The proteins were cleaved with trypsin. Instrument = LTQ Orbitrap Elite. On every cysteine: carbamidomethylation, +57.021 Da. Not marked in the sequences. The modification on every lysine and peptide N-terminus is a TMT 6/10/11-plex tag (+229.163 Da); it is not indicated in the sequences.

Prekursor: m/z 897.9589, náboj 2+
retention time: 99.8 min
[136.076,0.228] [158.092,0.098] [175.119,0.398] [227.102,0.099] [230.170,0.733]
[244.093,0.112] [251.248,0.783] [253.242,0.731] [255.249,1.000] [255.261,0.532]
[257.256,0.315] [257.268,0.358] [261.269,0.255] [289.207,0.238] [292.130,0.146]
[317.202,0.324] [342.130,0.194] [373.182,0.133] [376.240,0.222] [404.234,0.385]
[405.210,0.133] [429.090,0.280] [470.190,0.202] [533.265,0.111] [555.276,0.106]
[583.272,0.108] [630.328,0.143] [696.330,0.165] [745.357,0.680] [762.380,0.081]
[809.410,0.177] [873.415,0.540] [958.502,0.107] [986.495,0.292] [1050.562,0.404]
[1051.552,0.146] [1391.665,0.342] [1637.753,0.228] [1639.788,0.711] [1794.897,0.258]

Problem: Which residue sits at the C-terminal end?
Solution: R, arginine.

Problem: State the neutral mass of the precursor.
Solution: The expression (m/z − 1.00728) × 2 evaluates to 1793.903 Da.

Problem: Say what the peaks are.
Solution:
- y1, 175.119
- y3, 405.210
- y4, 533.265
- y5, 696.330
- y6, 809.410
- y8, 1050.562
- y11, 1391.665
- b1, 317.202
- b2, 404.234
- b4, 630.328
- b5, 745.357
- b6, 873.415
- b7, 986.495
- y1-NH3, 158.092
- a1, 289.207
- a2, 376.240
- a7, 958.502
- prec, 1794.897
- internal PED, 342.130
- internal PEDQ, 470.190
- internal PEDQI, 583.272
- imm Y, 136.076
- tag ion, 230.170

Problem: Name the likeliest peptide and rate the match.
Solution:
  SSPEDQILYQTER: 99%

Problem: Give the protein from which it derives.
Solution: Malectin (A0A3Q2DXQ0), residues 80 to 92.

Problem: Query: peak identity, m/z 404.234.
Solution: m/z 404.234 = b2; the first 2 residues (SS), charge 1+.

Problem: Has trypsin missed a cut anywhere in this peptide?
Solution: No site was missed.